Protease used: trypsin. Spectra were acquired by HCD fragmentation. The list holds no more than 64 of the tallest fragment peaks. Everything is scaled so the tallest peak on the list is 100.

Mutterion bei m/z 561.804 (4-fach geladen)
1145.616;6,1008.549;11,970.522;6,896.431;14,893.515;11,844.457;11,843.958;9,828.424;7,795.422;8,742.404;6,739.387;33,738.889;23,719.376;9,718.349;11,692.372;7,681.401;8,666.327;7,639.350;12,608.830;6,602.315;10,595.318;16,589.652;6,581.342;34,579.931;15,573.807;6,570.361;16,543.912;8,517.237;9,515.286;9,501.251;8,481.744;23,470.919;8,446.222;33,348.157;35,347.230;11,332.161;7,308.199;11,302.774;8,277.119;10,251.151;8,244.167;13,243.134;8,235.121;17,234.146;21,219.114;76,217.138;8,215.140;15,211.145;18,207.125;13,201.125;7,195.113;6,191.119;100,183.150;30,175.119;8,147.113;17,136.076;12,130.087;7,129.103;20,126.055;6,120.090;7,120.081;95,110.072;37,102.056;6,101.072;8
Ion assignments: 147.113 y1 | 234.146 y2 | 347.230 y3 | 581.342 y5 | 893.515 y8 | 1008.549 y9 | 1145.616 y10 | 608.830 y11++ | 738.889 y13++ | 795.422 y14++ | 843.958 y15++ | 595.318 y16+++ | 219.114 b2 | 348.157 b3 | 129.103 y1-H2O | 130.087 y1-NH3 | 692.372 y6-NH3 | 191.119 a2 | 183.150 internal LP-CO | 195.113 internal PP | 201.125 internal IS | 207.125 internal PH-CO | 211.145 internal LP | 215.140 internal EL-CO | 235.121 internal PH | 243.134 internal EL | 251.151 internal HI | 277.119 internal FE | 308.199 internal LPP | 332.161 internal PYA | 639.350 internal PPLPYA | 101.072 imm(Q) | 102.056 imm(E) | 110.072 imm(H) | 120.081 imm(F) | 136.076 imm(Y) | 739.387 y13++ isotope | 844.457 y15++ isotope
Candidates, best first:
1. AFELPPLPYAHDALQPHISK (high)
Modifications: none
Calculated monoisotopic mass: 2243.1739 Da
Cleavages seen: 14 of 19
Neutral mass: 2243.187 Da
Order not fixed by the main ion series: A1-F2, P8-Y9, A13-Q15, P16-H17